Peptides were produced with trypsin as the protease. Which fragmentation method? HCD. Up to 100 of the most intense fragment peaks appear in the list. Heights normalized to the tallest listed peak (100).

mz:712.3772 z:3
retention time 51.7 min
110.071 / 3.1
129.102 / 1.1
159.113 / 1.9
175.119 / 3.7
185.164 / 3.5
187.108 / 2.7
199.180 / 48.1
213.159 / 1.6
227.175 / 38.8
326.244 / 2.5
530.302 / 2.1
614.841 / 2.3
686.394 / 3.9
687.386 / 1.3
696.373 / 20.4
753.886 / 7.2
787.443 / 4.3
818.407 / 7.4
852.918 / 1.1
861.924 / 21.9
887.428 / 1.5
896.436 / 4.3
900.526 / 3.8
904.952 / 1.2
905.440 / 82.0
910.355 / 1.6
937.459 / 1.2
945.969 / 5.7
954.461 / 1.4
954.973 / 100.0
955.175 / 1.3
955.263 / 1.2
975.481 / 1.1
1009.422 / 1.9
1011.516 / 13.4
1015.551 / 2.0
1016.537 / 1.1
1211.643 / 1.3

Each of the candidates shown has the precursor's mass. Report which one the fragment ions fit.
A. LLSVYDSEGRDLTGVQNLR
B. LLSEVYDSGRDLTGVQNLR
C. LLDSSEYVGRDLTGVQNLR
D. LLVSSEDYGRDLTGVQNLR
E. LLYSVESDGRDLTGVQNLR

D (LLVSSEDYGRDLTGVQNLR).

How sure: 99%
Peaks accounted for: 159.113 -> internal-VS-CO | 175.119 -> y1 | 185.164 -> internal-LV-CO | 187.108 -> internal-VS | 199.180 -> a2 | 213.159 -> internal-LV | 227.175 -> b2 | 326.244 -> b3 | 530.302 -> y4 | 614.841 -> y11++ | 686.394 -> y6 | 696.373 -> y12++ | 787.443 -> y7 | 818.407 -> y14++ | 852.918 -> y15-H2O++ | 861.924 -> y15++ | 896.436 -> y16-H2O++ | 900.526 -> y8 | 905.440 -> y16++ | 945.969 -> y17-H2O++ | 954.973 -> y17++ | 1011.516 -> y18++ | 1015.551 -> y9 | 1211.643 -> y11-NH3